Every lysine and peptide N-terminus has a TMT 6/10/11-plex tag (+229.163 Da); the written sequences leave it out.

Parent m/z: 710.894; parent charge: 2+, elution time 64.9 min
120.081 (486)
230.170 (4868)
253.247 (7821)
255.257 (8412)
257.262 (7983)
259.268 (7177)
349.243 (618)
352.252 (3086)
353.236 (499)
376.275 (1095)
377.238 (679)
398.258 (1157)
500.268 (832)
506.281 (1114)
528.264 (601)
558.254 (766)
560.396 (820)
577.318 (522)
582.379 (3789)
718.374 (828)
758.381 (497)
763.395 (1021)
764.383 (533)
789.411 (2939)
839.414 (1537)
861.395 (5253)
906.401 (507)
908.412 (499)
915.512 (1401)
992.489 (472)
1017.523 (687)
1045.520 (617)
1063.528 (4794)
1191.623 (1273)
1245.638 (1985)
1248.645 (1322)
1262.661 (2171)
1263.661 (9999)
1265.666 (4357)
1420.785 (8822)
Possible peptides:
  FEAFDLAK, carrying a sodium ion in place of a proton (+21.982 Da) at an undetermined site (40%)
  other (60%)
Precursor neutral mass: 1419.773 Da
Annotation: 120.081 imm(F) | 230.170 whole tag | 349.243 a1 | 376.275 y1 | 377.238 b1 | 506.281 b2 | 560.396 y3 | 577.318 b3 | 861.395 b5 | 915.512 y6 | 1017.523 a7 | 1045.520 b7 | 1420.785 parent

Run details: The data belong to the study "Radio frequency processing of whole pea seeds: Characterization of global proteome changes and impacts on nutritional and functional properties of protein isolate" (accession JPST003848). Sample from Lathyrus oleraceus subsp. oleraceus. Sample conditions: material: seed protein isolate. Digestion was done with trypsin. Instrument: Q Exactive.